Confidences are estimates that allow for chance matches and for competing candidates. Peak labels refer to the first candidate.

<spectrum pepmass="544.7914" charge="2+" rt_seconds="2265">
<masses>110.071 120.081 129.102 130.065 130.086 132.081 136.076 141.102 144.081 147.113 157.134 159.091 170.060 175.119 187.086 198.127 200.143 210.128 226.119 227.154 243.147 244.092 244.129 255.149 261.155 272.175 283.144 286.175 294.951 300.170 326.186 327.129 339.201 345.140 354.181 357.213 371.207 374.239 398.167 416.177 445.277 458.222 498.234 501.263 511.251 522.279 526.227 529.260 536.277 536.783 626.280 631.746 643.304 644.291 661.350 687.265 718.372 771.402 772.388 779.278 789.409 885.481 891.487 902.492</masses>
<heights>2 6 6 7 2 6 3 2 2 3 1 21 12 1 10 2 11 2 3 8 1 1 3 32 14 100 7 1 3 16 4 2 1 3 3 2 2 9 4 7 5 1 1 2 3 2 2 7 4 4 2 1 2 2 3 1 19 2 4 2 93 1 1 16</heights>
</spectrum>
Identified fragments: 147.113 -> y1 +K | 261.155 -> y2 +N | 374.239 -> y3 +L | 445.277 -> y4 +A | 661.350 -> y6 +DT | 718.372 -> y7 +G | 789.409 -> y8 +A | 902.492 -> y9 +I | 300.170 -> b2 +WI | 371.207 -> b3 +A | 129.102 -> y1-H2O | 130.086 -> y1-NH3 | 243.147 -> y2-H2O | 244.129 -> y2-NH3 | 357.213 -> y3-NH3 | 771.402 -> y8-H2O | 772.388 -> y8-NH3 | 272.175 -> a2 | 536.277 -> parent-NH3++ | 244.092 -> int. AGD | 286.175 -> int. TAL | 345.140 -> int. AGDT | 159.091 -> imm(W) | 536.783 -> parent-NH3++ isotope
Match: WIAGDTALNK (0.99)
PTMs: none; Formula: C49H77N13O15; Precursor error: +1.9 ppm; Cleavages seen: 8 of 9; Protein: Calcium/calmodulin-dependent protein kinase type 1D (CAMK1D, Q8IU85); Neutral mass: 1087.568 Da; Order taken from the database: D5-T6

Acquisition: In terms of species, the sample is from Homo sapiens. Ion dissociation was performed by HCD.